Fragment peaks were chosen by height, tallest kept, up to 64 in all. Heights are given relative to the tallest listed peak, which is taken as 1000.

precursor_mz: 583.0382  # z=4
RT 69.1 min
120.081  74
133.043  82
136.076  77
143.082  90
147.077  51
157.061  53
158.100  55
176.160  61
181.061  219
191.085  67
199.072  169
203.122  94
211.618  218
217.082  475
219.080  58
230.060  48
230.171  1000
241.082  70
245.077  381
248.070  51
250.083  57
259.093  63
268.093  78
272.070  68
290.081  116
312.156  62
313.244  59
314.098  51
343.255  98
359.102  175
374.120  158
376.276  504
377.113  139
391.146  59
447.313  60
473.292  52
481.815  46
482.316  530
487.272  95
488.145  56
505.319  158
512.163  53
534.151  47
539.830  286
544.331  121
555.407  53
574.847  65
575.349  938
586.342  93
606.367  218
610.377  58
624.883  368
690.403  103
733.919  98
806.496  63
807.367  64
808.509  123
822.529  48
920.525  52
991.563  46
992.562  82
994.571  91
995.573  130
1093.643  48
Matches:
1) DEEC(+57.02)SELSMVADK(+229.16)TEK(+229.16) (99%)
Mods: carbamidomethylation on C4, a TMT 6/10/11-plex tag on K13 and a TMT 6/10/11-plex tag on K16
Chemical formula: C90[13C]8H163N21[15N]2O37S2
Theoretical neutral mass: 2328.1231 Da
What each peak is: 133.043 (C(cam) immonium), 191.085 (SM-28 internal), 217.082 (a_2), 219.080 (SM internal), 230.060 (C(+57.02)S-18 internal), 230.171 (cleaved tag), 241.082 (EE-18 internal), 245.077 (b_2), 248.070 (C(+57.02)S internal), 259.093 (EE internal), 272.070 (EC(+57.02)-18 internal), 290.081 (EC(+57.02) internal), 359.102 (EC(+57.02)S-18 internal), 374.120 (b_3), 376.276 (y_1), 377.113 (EC(+57.02)S internal), 473.292 (DK(+229.16) internal), 482.316 (y_4(2+)), 505.319 (y_2), 534.151 (b_4), 539.830 (y_5(2+)), 544.331 (ADK(+229.16) internal), 575.349 (y_6(2+)), 606.367 (y_3), 624.883 (y_7(2+)), 690.403 (y_8(2+)), 733.919 (y_9(2+))

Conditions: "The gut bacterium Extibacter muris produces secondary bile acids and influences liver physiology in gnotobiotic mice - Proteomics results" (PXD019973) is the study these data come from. Organism of origin: Mus musculus. Sample details: material: liver. Proteolytic enzyme: trypsin. What were the spectra measured on? Q Exactive HF.